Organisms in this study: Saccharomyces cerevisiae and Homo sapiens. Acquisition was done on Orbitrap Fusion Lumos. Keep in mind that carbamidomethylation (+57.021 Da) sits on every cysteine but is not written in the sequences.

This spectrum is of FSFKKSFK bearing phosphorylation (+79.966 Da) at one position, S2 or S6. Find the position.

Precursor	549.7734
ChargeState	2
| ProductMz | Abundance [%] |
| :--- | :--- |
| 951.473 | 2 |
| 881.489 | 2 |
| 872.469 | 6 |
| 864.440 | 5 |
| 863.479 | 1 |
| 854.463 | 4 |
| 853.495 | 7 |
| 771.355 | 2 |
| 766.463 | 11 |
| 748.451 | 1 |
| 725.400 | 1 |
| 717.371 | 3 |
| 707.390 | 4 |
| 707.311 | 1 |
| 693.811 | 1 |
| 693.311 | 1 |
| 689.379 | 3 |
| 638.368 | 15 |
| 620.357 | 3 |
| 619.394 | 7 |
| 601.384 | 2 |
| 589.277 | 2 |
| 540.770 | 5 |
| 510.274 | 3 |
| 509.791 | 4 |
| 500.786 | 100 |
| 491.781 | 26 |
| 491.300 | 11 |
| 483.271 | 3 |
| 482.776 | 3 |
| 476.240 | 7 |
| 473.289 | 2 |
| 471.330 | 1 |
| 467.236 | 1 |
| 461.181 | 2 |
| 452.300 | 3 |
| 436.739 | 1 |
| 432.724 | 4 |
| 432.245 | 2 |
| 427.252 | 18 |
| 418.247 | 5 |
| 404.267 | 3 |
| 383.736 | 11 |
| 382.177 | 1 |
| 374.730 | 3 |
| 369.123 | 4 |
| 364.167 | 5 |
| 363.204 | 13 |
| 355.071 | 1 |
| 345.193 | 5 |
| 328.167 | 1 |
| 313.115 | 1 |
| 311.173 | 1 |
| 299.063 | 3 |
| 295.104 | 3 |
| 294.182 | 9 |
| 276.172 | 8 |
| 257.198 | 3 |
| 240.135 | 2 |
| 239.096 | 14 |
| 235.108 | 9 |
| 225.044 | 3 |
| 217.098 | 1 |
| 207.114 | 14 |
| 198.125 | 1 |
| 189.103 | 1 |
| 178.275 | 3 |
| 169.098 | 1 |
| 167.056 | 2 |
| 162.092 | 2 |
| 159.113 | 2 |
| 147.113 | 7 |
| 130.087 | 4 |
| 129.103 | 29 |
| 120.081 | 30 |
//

When tested against b2 at 235.108, b5 at 638.368 and y6 at 864.440, the placement at S6 holds and the placement at S2 does not. The modification is placed on S6, which gives FSFKKS(ph)FK.

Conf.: 0.99
Matched peaks:
imm(F) 120.08
y1-H2O 129.10
y1-NH3 130.09
y1 147.11
a2 207.11
b2-H2O 217.10
b2 235.11
internal-KK 257.20
y2-H2O 276.17
y2 294.18
b5-NH3^2 311.17
y3-H3PO4 363.20
b3-H2O 364.17
b3 382.18
y6-H3PO4^2 383.74
internal-FKK 404.27
y7-H3PO4^2 427.25
y6^2 432.72
y3 461.18
y7-H2O^2 467.24
y7^2 476.24
y4-H3PO4 491.30
p-H3PO4^2 500.79
b4 510.27
p-H2O^2 540.77
y4 589.28
y5-H3PO4 619.39
b5-H2O 620.36
b5 638.37
b6-H3PO4 707.39
y5 717.37
y6-H3PO4 766.46
y7-H3PO4 853.50
b7-H3PO4 854.46
y6 864.44
y7 951.47